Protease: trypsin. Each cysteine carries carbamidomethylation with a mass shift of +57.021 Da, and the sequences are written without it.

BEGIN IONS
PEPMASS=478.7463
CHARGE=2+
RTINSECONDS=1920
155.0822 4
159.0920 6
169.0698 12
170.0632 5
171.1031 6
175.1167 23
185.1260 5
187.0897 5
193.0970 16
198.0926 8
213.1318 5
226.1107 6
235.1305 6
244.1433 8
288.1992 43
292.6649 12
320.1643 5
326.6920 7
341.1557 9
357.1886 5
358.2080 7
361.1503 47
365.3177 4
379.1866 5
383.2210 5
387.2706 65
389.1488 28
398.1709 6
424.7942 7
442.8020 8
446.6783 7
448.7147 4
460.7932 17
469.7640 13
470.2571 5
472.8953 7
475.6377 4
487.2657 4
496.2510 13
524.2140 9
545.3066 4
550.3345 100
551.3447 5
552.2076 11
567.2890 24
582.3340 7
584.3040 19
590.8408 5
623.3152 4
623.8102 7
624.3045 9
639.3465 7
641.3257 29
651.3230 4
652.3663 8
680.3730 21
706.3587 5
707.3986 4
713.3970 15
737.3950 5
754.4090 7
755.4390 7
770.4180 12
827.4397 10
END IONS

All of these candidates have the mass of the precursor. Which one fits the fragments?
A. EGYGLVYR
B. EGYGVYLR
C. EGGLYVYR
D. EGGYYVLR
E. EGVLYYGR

D = EGGYYVLR. b and y ions matched: 4 for A, 5 for B, 4 for C, 7 for D and 3 for E.

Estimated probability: 0.99
Peak annotations:
175.12  y1
288.20  y2
387.27  y3
389.15  b4-H2O
550.33  y4
552.21  b5-H2O
713.40  y5
770.42  y6
827.44  y7